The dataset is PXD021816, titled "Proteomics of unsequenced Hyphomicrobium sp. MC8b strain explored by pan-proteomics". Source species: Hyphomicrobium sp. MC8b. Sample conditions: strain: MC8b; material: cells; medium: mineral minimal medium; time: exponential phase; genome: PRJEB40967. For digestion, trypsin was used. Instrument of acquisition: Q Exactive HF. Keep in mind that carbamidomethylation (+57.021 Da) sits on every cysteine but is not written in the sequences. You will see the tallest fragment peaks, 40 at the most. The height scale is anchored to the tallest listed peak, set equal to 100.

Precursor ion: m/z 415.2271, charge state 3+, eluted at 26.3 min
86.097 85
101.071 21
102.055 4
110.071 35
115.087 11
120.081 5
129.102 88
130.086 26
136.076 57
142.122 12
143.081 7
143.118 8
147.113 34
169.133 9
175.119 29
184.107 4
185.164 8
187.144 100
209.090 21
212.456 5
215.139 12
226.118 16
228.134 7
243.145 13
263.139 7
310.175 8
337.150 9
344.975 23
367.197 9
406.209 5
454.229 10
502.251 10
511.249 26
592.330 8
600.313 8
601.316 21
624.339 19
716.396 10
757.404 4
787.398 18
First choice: TINKYLGSGYK (confidence 99%)
Modified residues: none; Chemical formula: C57H90N14O17; Precursor mass error: -1.1 ppm; Cleavages seen: 8 of 10; Neutral mass: 1242.659 Da
Ions assigned:
| m/z | ion |
|---|---|
| 86.097 | imm. L/I |
| 129.102 | y(1)-H2O |
| 130.086 | y(1)-NH3 |
| 136.076 | imm. Y |
| 147.113 | y(1) |
| 187.144 | a(2) |
| 215.139 | b(2) |
| 228.134 | internal IN |
| 243.145 | internal NK |
| 310.175 | y(2) |
| 367.197 | y(3) |
| 406.209 | internal NKY |
| 454.229 | y(4) |
| 511.249 | y(5) |
| 624.339 | y(6) |
| 716.396 | b(6)-NH3 |
| 787.398 | y(7) |